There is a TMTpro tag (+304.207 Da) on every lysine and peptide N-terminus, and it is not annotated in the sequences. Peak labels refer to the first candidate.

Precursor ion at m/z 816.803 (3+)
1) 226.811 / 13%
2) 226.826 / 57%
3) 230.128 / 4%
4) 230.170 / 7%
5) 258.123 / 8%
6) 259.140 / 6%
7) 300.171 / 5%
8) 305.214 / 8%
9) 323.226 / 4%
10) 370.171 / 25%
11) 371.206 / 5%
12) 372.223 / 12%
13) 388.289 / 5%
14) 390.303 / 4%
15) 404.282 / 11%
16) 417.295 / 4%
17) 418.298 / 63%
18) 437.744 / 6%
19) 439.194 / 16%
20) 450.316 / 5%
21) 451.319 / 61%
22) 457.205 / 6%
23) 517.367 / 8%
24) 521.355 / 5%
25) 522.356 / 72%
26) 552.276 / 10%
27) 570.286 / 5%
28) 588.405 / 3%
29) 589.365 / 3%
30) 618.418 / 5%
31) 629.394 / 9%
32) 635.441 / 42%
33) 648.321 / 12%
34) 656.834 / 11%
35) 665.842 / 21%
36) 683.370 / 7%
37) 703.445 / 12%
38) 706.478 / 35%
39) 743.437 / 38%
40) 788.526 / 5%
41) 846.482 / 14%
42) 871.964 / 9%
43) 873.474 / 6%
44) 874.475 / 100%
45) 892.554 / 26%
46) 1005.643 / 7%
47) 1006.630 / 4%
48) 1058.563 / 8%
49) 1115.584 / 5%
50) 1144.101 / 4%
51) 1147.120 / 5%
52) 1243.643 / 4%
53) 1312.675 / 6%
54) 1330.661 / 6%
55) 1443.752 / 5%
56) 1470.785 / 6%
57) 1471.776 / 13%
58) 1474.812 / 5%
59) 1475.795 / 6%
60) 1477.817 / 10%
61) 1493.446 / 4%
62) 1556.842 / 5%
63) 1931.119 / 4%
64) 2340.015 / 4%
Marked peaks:
230.128,int WA-CO
258.123,int WA
300.171,int IW
305.214,cleaved tag
370.171,int PSGQ
371.206,int IWA
390.303,a1
418.298,b1
451.319,y1
457.205,int PSGQS
522.356,y2
570.286,int PSGQSL
618.418,y3-NH3
629.394,b3
635.441,y3
706.478,y4
743.437,b4
846.482,a5
874.475,b5
892.554,y5
1005.643,y6
1058.563,b7
1115.584,b8
1243.643,b9
1443.752,b11
1556.842,b12
Possible sequences:
1. LPNNMPSGQSLIWALAK (prob. 0.99)
Formula: C99[13C]14H184N24[15N]4O29S; Share of listed intensity explained: 63%; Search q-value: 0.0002; From protein: Polysaccharide deacetylase-related protein (Bd0073, Q6MRK5); Organism: Bdellovibrio bacteriovorus; Precursor neutral mass: 2447.387 Da; Order taken from the database: P2-N3, P6-S7, S10-L11

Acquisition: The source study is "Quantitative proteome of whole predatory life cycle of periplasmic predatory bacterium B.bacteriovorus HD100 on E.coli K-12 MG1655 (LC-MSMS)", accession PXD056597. This one is from Bdellovibrio bacteriovorus HD100. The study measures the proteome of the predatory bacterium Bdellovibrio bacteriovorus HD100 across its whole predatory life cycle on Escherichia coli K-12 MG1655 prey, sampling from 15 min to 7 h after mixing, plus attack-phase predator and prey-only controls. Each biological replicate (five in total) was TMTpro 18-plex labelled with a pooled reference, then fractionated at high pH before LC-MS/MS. Recorded for this sample: strain: HD100 and K-12 MG1655; material: cell pellet; genotype: wild type; medium: Ca/HEPES buffer. The enzyme used for digestion was trypsin. Instrument of acquisition: Orbitrap Fusion Lumos.